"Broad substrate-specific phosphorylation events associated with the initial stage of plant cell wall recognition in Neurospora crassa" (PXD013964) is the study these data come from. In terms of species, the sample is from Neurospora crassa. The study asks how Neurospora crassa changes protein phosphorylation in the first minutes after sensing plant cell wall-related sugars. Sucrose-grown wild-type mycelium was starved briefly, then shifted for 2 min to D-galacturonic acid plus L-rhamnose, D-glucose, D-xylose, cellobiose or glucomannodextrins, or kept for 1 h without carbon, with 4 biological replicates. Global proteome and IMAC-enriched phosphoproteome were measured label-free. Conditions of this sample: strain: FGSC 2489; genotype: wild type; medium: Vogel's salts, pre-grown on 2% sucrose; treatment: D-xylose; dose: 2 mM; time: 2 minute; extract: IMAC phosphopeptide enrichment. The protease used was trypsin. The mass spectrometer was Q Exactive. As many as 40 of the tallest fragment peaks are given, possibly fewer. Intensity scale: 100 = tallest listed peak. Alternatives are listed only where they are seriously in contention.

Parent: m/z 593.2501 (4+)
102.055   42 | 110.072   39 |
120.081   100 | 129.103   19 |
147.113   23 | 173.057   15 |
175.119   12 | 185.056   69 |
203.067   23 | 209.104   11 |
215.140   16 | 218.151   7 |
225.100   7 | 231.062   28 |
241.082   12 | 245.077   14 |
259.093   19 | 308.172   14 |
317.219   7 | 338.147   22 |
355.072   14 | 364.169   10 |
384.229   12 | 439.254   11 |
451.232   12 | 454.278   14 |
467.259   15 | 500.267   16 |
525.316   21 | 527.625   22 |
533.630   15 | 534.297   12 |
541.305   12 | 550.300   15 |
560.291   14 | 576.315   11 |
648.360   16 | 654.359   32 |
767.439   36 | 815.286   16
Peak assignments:
* 147.113 = y1+
* 218.151 = y2+
* 317.219 = y3+
* 454.278 = y4+
* 525.316 = y5+
* 654.359 = y6+
* 767.439 = y7+
* 384.229 = y7++
* 231.062 = b2+
* 129.103 = y1-H2O+
* 815.286 = b7-H3PO4+
* 203.067 = a2+
* 173.057 = int(GD)
* 209.104 = int(AH)
* 241.082 = int(EE-H2O)
* 245.077 = int(DE)
* 259.093 = int(EE)
* 308.172 = int(AHV)
* 338.147 = int(EAH)
* 451.232 = int(LEAH)
* 102.055 = imm E
* 110.072 = imm H
* 120.081 = imm F
Leading candidate: DDDERS[Phospho]DFGDEEILEAHVAK
ID confidence: very likely, 90%
Modifications: phosphorylation on S6; Elemental formula: C95H145N26O43P; Calculated monoisotopic mass: 2368.9696 Da; Error: +0.7 ppm; Source protein: Sas10/Utp3 family protein (NCU00301, Q7RZR3); Residues: 404-423